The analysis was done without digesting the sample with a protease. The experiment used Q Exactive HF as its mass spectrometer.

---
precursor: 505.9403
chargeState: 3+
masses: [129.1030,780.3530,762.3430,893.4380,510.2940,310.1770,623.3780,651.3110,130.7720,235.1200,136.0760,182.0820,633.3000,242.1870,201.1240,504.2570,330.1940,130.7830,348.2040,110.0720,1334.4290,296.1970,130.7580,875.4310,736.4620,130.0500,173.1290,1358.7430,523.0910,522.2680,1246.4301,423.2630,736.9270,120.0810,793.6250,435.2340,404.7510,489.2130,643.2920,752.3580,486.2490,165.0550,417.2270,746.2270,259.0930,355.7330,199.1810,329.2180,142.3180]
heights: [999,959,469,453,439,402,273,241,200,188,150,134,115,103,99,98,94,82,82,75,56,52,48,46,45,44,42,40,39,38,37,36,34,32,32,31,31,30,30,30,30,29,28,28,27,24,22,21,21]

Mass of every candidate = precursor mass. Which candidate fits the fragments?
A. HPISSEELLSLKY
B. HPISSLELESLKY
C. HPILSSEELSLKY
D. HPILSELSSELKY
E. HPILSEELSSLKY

The answer is A.

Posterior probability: 99%
Ion assignments:
780.3530  b(7)
762.3430  b(7)-H2O
893.4380  b(8)
510.2940  y(4)
310.1770  y(2)
623.3780  y(5)
651.3110  b(6)
235.1200  b(2)
136.0760  Y immonium
182.0820  y(1)
633.3000  b(6)-H2O
242.1870  int. LK
201.1240  int. IS
504.2570  b(5)-H2O
330.1940  b(3)-H2O
348.2040  b(3)
110.0720  H immonium
875.4310  b(8)-H2O
736.4620  y(6)
173.1290  int. IS-CO
522.2680  b(5)
423.2630  y(3)
435.2340  b(4)
643.2920  int. PISSEE
752.3580  a(7)
417.2270  b(4)-H2O
259.0930  int. EE
329.2180  int. SLK